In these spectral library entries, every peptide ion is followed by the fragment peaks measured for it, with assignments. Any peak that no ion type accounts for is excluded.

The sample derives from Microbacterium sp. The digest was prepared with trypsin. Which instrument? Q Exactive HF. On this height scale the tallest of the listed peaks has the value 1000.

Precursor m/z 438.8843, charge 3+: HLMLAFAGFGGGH
110.072 315 = imm. H
120.081 1000 = imm. F
156.076 244 = y1
213.098 60 = y2
223.155 30 = a2
251.151 83 = b2
270.119 54 = y3
327.141 148 = y4
474.212 49 = y5
495.275 20 = b4
531.232 77 = y6
538.320 17 = a5
566.307 110 = b5
602.269 21 = y7
713.385 51 = b6
ID confidence: very high, 99%

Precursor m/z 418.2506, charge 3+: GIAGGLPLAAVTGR
143.118 1000 = a2
171.112 237 = b2
175.119 103 = y1
186.088 75 = AGG internal
333.188 138 = y3
432.258 87 = y4
503.297 102 = y5
574.331 295 = y6
784.477 259 = y8
ID confidence: very high, 99%

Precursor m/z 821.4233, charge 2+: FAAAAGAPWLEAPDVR
120.081 275 = imm. F
143.082 51 = AA internal
169.097 61 = AP internal
175.119 104 = y1
191.118 96 = a2
200.103 50 = AAG internal
214.119 85 = AAA internal
219.113 271 = b2
257.161 43 = y2-NH3
271.140 65 = AAAG internal
274.187 488 = y2
284.139 62 = PW internal
285.155 64 = AAAA internal
290.150 330 = b3
297.156 53 = AGAP internal
361.188 104 = b4
461.252 60 = a6
486.268 69 = y4
489.248 149 = b6
557.305 158 = y5
686.344 73 = y6
799.427 89 = y7
1082.564 1000 = y9
1153.594 85 = y10
1210.625 325 = y11
1281.654 188 = y12
1352.703 55 = y13
ID confidence: very high, 99%

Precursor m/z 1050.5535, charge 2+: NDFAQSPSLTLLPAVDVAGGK
200.103 48 = AQ internal
216.097 60 = QS internal
219.113 55 = FA internal
230.077 434 = b2
261.157 136 = y3
287.134 70 = AQS internal
332.193 164 = y4
347.171 68 = FAQ internal
377.145 767 = b3
431.263 113 = y5
448.182 227 = b4
482.258 52 = PAVDV internal
546.291 130 = y6
625.393 61 = PSLTLL internal
646.249 47 = b6-NH3
663.270 140 = b6
813.447 1000 = y9
926.531 190 = y10
927.534 216 = y10 isotope
1039.622 64 = y11
1140.669 149 = y12
1420.780 45 = y15-NH3
1437.822 439 = y15
1524.871 129 = y16
ID confidence: very high, 99%